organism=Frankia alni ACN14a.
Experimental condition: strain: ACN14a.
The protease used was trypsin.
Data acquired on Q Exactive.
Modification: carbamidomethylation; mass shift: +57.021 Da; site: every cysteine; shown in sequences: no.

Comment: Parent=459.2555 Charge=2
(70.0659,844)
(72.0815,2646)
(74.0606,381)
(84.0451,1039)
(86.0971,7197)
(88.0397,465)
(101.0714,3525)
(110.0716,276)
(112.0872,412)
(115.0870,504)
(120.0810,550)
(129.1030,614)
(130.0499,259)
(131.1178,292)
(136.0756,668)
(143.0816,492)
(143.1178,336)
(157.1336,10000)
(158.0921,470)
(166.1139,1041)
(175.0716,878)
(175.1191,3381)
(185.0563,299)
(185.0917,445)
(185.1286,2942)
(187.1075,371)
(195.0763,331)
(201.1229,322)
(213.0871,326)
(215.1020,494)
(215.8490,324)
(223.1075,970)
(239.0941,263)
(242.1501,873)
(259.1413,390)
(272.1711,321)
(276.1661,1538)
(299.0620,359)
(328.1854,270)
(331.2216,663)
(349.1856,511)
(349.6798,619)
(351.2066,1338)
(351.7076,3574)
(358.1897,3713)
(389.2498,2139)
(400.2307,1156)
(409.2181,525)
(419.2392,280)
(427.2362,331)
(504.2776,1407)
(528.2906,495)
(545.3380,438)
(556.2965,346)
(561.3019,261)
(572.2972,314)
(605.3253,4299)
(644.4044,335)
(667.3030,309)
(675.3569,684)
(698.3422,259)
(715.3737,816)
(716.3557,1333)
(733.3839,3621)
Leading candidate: ALQTDLTR - almost certain
Mods: none; Share of listed intensity explained: 65%; Backbone bonds with an ion: 6 of 7; Taxon: Frankia alni; Stretches of unproven order: A1-L2
Marked peaks:
ion	m/z
Imm-T	74.0606
Imm-Q-NH3	84.0451
Imm-L/I	86.0971
Imm-D	88.0397
Imm-Q	101.0714
Imm-R-NH3	112.0872
a2	157.1336
y1-NH3	158.0921
y1	175.1191
b2	185.1286
internal LQ	242.1501
y2-NH3	259.1413
y2	276.1661
y6-H2O^2	358.1897
y3	389.2498
y4	504.2776
y5	605.3253
y6-H2O	715.3737
y6-NH3	716.3557
y6	733.3839